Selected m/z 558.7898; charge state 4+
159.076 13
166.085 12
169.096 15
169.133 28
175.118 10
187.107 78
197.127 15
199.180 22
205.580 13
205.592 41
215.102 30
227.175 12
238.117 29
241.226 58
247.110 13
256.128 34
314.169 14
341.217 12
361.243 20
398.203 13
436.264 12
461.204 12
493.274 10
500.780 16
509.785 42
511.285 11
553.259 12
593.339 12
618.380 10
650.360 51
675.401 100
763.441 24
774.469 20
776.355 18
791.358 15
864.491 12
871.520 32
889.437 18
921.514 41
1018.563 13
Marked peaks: y3 361.24, y6 618.38, y7 675.40, y8 774.47, y9 871.52, y9^2 436.26, y10^2 500.78, b2 215.10, b3 314.17, b4 461.20, b7 791.36, a2 187.11, internal-PAS-H2O 238.12, internal-PAS 256.13, internal-QTPA 398.20, internal-PVGGTV 511.29
Likeliest peptide: DVVM[Oxidation]TQTPASVSEPVGGTVTIK (confidence 0.90)
Modifications: oxidation on M4; Chemical formula: C95H162N24O35S; Calculated monoisotopic mass: 2231.1355 Da; Precursor mass error: -2.4 ppm; Matched intensity: 46%; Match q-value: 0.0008; Neutral mass: 2231.130 Da; Residues whose order the peaks leave open: D1-V2, T5-T7, P8-S12, G17-V19, T20-K22

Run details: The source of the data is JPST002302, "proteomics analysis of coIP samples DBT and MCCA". Species of origin: Mus musculus. The sample: treatment: anti-DBT antibody pull-down. Cleaved with trypsin. Fragmentation by HCD; spectra measured on Q Exactive.